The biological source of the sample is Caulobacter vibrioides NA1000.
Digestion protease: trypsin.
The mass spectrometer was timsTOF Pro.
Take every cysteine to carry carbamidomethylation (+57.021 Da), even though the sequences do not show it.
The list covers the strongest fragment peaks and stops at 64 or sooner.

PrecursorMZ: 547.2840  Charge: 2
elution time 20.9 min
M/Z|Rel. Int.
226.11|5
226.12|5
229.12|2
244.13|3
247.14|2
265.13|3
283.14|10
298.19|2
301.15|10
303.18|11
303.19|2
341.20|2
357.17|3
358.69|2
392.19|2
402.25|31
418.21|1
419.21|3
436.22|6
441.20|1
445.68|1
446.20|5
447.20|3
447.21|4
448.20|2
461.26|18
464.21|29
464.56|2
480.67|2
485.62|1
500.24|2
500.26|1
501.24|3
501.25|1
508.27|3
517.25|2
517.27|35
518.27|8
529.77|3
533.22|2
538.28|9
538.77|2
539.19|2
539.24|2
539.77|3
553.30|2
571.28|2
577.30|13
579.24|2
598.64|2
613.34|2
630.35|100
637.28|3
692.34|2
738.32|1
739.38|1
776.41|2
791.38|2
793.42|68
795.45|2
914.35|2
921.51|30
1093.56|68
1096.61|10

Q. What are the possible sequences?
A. GDKYIDVAGR (confident, 99%)

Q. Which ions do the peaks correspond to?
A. 229.12 internal-ID, 244.13 internal-DK, 283.14 b3-H2O, 301.15 b3, 303.18 y3, 402.25 y4, 436.22 a4, 446.20 b4-H2O, 461.26 y8 2+, 464.21 b4, 500.24 y5-NH3, 517.27 y5, 538.28 p-H2O 2+, 538.77 p-NH3 2+, 577.30 b5, 630.35 y6, 793.42 y7, 921.51 y8, 1093.56 p

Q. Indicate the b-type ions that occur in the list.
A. b3, b4 and b5.